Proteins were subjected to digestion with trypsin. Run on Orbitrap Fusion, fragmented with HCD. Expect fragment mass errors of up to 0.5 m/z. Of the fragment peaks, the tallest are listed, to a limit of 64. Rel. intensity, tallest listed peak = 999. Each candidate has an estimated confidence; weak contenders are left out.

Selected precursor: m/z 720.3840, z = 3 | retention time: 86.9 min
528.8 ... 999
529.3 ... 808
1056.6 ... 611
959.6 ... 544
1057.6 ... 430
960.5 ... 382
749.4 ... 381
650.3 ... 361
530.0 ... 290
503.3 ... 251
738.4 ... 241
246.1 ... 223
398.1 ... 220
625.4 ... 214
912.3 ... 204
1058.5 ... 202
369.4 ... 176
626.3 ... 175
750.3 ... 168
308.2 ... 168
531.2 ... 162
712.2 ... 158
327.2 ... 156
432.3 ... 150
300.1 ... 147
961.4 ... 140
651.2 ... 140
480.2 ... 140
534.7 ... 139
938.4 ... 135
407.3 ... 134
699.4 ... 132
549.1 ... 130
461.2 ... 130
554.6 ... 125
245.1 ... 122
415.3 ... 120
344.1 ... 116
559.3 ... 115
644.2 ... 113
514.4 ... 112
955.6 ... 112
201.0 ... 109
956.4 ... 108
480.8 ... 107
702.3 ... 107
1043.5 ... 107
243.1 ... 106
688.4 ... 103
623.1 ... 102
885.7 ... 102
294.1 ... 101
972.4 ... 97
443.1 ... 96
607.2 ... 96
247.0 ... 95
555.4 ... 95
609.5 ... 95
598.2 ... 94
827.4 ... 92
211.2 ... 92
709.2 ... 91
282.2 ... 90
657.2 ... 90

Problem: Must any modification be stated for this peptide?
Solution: No reportable modification.

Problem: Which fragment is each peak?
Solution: y2 at 246.1 | y4 at 432.3 | y5 at 503.3 | y6 at 650.3 | y7 at 749.4 | y9 at 959.6 | y10 at 1056.6 | y10^2+ at 528.8 | b3 at 300.1 | b6-18 at 625.4 | b7-18 at 738.4 | b9-18 at 938.4 | y6 iso1 at 651.2 | y7 iso1 at 750.3 | y9 iso1 at 960.5 | y10 iso1 at 1057.6

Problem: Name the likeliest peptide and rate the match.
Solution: EAVLETIEAFPPIVFAGEAR
Certainty: firm
Other contenders: none in contention

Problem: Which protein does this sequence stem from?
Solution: Phospho-2-dehydro-3-deoxyheptonate aldolase (At1g22410, Q9SK84), residues 98 to 117; number of other genes with the same peptide: 2.

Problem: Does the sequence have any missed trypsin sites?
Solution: Zero.